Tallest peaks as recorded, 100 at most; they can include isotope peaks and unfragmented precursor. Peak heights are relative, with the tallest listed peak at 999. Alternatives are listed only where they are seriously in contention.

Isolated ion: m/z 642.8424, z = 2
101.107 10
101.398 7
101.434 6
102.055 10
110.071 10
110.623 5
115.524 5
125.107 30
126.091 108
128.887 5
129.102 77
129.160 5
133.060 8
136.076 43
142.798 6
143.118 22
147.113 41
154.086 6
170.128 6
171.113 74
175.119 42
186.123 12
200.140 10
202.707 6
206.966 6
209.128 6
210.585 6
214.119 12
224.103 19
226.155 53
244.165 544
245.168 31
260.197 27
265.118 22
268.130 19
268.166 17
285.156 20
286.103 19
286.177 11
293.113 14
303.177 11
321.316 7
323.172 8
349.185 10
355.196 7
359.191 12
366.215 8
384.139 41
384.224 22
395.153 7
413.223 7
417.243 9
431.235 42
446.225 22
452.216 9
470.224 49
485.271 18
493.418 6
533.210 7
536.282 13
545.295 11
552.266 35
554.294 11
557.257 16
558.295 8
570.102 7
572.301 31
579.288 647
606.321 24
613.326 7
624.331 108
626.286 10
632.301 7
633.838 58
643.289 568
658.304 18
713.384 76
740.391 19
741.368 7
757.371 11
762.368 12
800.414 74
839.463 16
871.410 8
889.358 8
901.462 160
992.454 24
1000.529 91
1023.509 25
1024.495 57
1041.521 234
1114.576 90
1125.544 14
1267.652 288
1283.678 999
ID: (ac)-KNVTSPAVSDPK
Est. probability: 0.90
Mods: acetylation on the N-terminus
Monoisotopic mass: 1283.6721 Da
Precursor error: -1.5 ppm
Explained intensity: 37%
Cleavages seen: 10 of 11
Neutral mass: 1283.670 Da
Residues the ladder does not order: P6-A7
Assigned peaks: imm(K) at 101.107, y(1)-H2O at 129.102, a(1) at 143.118, y(1) at 147.113, b(1) at 171.113, y(2)-H2O at 226.155, y(2) at 244.165, y(2) M+1 at 245.168, b(2)-NH3 at 268.130, int PAV at 268.166, b(2) at 285.156, int SPAV at 355.196, y(3) at 359.191, b(3)-H2O at 366.215, b(3) at 384.224, y(4) at 446.225, int PAVSD at 470.224, b(4) at 485.271, y(5) at 545.295, b(5)-H2O at 554.294, b(5) at 572.301, parent-H2O 2+ at 633.838, y(7) at 713.384, b(7) at 740.391, y(8) at 800.414, b(8) at 839.463, y(9) at 901.462, y(10) at 1000.529, b(10)-H2O at 1023.509, b(10)-NH3 at 1024.495, b(10) at 1041.521, y(11) at 1114.576

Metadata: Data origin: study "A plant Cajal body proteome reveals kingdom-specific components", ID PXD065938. The sample was taken from Nicotiana benthamiana. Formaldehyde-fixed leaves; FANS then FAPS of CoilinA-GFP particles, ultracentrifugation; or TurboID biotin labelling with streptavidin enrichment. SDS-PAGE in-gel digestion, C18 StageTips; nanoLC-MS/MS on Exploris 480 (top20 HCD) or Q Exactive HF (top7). enzyme=trypsin. Fragments with a clear isotope pattern were recalculated as singly charged ions.